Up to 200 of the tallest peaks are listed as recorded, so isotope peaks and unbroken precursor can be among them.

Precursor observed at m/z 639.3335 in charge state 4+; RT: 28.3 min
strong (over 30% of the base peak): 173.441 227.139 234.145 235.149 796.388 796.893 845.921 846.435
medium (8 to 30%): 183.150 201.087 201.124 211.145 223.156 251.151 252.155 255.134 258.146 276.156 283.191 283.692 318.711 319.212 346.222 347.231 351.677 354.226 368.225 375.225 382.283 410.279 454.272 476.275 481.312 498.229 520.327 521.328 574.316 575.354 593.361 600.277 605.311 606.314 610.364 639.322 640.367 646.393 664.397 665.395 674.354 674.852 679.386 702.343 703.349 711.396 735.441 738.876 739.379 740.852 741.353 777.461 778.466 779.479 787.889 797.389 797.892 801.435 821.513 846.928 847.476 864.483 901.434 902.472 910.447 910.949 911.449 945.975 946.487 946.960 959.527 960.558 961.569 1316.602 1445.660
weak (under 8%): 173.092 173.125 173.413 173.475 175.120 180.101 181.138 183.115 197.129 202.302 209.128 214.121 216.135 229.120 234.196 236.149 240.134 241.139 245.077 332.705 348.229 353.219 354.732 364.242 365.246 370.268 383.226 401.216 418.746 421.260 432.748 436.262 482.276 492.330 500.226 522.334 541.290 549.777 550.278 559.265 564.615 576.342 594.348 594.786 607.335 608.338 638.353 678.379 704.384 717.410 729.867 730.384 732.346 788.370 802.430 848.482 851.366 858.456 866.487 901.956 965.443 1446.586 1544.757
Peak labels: b3-H2O 2+ 183.115; a2 227.139; b2 255.134; y2-H2O 258.146; y2 276.156; b6 2+ 332.705; PIAA internal 353.219; b7 2+ 368.225; y3 375.225; b3 383.226; y7 2+ 401.216; KPIA internal 410.279; b8 2+ 432.748; y4 476.275; b9 2+ 482.276; b5-H2O 575.354; b5-NH3 576.342; b5 593.361; y5 605.311; y5 isotope 606.314; b6-H2O 646.393; b6 664.397; b6 isotope 665.395; y11 2+ 674.354; y11 2+ isotope 674.852; y6 704.384; y12-H2O 2+ 729.867; b7 735.441; y12 2+ 738.876; y12 2+ isotope 739.379; y13-NH3 2+ 787.889; y13 2+ 796.388; y13 2+ isotope 796.893; y13 2+ 2nd isotope 797.389; y13 2+ 3rd isotope 797.892; y7 801.435; y14 2+ 845.921; b8-NH3 847.476; b8-NH3 isotope 848.482; b8 864.483; y15-H2O 2+ 901.434; y15 2+ 910.447; y15 2+ isotope 910.949; y15 2+ 2nd isotope 911.449; y16 2+ 945.975
Suggested sequence: (+26)-EVKPIAAEVDENERFPVETVEK
Posterior probability: 70%
Observed mass: 2553.305 Da

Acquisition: Organism of origin: Fusobacterium nucleatum subsp. nucleatum ATCC 23726. The sample: strain: ATCC 23726. Peptides were produced with trypsin as the protease. Fragmentation was carried out by HCD, with Orbitrap Fusion as the instrument.